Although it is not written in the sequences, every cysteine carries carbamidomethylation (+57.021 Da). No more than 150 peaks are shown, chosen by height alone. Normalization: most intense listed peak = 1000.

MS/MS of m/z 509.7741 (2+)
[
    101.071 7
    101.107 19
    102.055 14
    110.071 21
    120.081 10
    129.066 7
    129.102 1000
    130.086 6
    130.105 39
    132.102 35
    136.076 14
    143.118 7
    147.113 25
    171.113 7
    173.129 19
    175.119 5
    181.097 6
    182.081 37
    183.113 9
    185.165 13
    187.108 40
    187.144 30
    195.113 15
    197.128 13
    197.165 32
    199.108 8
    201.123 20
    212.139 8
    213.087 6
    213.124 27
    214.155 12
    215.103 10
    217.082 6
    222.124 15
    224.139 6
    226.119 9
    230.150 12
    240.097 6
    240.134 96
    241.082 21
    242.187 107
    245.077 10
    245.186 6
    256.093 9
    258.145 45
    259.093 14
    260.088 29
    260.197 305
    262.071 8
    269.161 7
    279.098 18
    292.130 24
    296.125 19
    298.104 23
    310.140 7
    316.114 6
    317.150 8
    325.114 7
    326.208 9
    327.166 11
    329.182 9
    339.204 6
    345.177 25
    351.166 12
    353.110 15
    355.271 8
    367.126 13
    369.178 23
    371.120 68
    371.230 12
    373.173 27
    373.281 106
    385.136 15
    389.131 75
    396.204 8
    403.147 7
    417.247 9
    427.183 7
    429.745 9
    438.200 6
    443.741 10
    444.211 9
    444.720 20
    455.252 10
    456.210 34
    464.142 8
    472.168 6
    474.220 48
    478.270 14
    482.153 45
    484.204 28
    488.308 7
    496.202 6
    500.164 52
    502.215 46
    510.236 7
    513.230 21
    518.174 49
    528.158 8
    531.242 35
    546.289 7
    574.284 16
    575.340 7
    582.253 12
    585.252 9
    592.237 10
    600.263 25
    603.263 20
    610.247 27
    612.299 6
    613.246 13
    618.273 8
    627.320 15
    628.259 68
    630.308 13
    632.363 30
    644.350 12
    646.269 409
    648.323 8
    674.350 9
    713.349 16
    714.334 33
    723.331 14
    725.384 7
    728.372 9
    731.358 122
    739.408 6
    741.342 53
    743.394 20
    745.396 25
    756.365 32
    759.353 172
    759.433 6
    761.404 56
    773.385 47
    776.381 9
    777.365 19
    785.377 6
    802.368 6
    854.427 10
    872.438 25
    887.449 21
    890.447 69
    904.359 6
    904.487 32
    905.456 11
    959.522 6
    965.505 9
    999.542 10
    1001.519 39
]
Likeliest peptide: KEEGSDIKL - 98%
Mods: none; Chemical formula: C43H75N11O17; Calculated monoisotopic mass: 1017.5342 Da; Bond coverage: 8 of 8; Measured neutral mass: 1017.534 Da; Residues whose order the peaks leave open: none
Peak labels: a1 = 101.107 | immonium E = 102.055 | y1 = 132.102 | a2 = 230.150 | b2-H2O = 240.134 | y2-H2O = 242.187 | b2 = 258.145 | internal GSD = 260.088 | y2 = 260.197 | internal EEG-H2O = 298.104 | internal EEG = 316.114 | y3-H2O = 355.271 | b3-H2O = 369.178 | internal GSDI = 373.173 | y3 = 373.281 | internal EGSD = 389.131 | internal EEGS = 403.147 | b4-NH3 = 427.183 | b4 = 444.211 | y4 = 488.308 | b5-H2O = 513.230 | b5 = 531.242 | y5 = 575.340 | a6 = 618.273 | b6-H2O = 628.259 | y6 = 632.363 | b6 = 646.269 | a7 = 731.358 | b7-H2O = 741.342 | y7-H2O = 743.394 | b7 = 759.353 | y7 = 761.404 | y8-H2O = 872.438 | b8 = 887.449 | y8 = 890.447

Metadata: Biological source: Caenorhabditis elegans. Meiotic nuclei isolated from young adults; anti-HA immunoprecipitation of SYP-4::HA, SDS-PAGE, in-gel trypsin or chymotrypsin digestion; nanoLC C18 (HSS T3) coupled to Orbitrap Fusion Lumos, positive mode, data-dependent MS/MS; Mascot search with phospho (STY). The sample was digested using chymotrypsin.